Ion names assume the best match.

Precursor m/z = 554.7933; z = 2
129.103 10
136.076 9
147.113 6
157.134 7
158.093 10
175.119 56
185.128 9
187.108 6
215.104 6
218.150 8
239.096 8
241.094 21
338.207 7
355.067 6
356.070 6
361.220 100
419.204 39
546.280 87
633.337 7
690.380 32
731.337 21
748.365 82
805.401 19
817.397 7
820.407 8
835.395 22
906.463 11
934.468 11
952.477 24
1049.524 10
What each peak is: y1 +R 175.119, y3 +SV 361.220, y6 +TLD 690.380, y7 +D 805.401, y8 +F 952.477, b3 +RFD 419.204, b5 +TL 633.337, b6 +D 748.365, b7 +S 835.395, b8 +V 934.468, y1-NH3 158.093, b6-NH3 731.337, precursor-NH3^2 546.280, int. SV 187.108
Candidates, best first:
* RFDTLDSVR (confidence 0.99)
Modifications: none
Explained intensity: 79%
Bond coverage: 7 of 8
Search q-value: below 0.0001
Source protein: Saccharopine dehydrogenase family protein (BruAb2_0593, Q578C8)
Location: 138-146

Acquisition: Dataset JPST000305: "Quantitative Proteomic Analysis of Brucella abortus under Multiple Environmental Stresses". Source species: Brucella abortus. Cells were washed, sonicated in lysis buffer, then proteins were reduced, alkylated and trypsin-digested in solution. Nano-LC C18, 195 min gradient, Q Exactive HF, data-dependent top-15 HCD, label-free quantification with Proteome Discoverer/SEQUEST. Experimental condition: strain: 104-M; material: cells. Proteolysis was carried out with trypsin.